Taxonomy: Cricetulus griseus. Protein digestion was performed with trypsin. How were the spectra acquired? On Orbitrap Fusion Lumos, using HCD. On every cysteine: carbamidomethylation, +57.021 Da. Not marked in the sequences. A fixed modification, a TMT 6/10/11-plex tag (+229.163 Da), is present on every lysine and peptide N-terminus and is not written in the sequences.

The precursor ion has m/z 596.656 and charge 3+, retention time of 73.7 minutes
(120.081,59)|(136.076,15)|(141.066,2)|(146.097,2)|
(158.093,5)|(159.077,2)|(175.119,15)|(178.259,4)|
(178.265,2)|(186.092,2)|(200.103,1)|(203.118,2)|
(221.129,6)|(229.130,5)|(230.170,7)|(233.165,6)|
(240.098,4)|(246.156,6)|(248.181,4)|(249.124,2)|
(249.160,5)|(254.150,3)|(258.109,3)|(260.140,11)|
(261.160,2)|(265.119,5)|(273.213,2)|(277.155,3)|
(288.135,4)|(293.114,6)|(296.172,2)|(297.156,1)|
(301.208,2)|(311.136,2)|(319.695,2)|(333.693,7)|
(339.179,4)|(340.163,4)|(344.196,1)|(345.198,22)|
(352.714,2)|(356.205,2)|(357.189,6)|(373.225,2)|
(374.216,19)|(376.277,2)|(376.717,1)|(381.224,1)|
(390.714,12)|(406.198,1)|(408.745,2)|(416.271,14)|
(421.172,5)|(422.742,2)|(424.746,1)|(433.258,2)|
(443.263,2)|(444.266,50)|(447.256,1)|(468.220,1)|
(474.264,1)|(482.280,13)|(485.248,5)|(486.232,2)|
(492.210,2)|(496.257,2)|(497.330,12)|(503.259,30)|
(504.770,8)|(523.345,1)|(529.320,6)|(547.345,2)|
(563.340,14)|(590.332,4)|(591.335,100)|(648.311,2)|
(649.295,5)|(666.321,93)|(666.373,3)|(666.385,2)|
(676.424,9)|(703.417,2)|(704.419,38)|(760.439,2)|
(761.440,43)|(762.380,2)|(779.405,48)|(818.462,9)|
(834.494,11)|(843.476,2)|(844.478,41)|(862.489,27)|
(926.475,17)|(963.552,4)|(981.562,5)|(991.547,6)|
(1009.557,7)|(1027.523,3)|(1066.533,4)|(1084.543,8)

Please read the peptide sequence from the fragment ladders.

Charge 3+ and m/z 596.656 put the neutral mass of the precursor at 1786.946 Da.

The y ions, taken from the C-terminus, build up from water plus a proton (19.018):
y1 175.119: +156.101 = R
y2 246.156: +71.037 = A
y3 374.216: +128.060 = Q
y4 503.259: +129.043 = E
y5 666.321: +163.062 = Y
y6 779.405: +113.084 = L/I
y7 926.475: +147.070 = F
y8 1027.523: +101.048 = T
y9 1084.543: +57.020 = G
Delta mass, final y ion to intact peptide (MH+): 703.41 = a gap, not read here

The b-ion series, read from the N-terminus, with a start of 1.007 (one proton):
b1 345.198: +344.191 = D with the terminal +229.16
b2 444.266: +99.068 = V
b3 591.335: +147.069 = F
b4 704.419: +113.084 = L/I
b5 761.440: +57.021 = G
b6 862.489: +101.049 = T
b7 1009.557: +147.068 = F

Match = DVFLGTFLYEQAR, mass (calc.) = 1786.946 Da. These steps cannot tell L from I.

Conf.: high, 99%
Fragment assignments:
591.335  b3
666.321  y5
120.081  F immonium
444.266  b2
779.405  y6
761.440  b5
844.478  b6-H2O
704.419  b4
503.259  y4
862.489  b6
345.198  b1
374.216  y3
926.475  y7
136.076  Y immonium
175.119  y1
416.271  a2
563.340  a3
834.494  a6
676.424  a4
1084.543  y9
230.170  whole tag
1009.557  b7
233.165  internal-FL-CO
991.547  b7-H2O
221.129  internal-TF-CO
357.189  y3-NH3
246.156  y2
293.114  internal-YE
265.119  internal-YE-CO
158.093  y1-NH3
249.160  internal-LY-CO
421.172  internal-YEQ
649.295  y5-NH3
981.562  a7
229.130  y2-NH3
485.248  y4-H2O
240.098  internal-EQ-H2O
1066.533  y9-H2O
277.155  internal-LY
1027.523  y8
258.109  internal-EQ
261.160  internal-FL
486.232  y4-NH3
141.066  internal-GT-H2O
249.124  internal-TF
762.380  y6-NH3
356.205  y3-H2O
648.311  y5-H2O
159.077  internal-GT
492.210  internal-YEQA
406.198  internal-LYE
200.103  internal-QA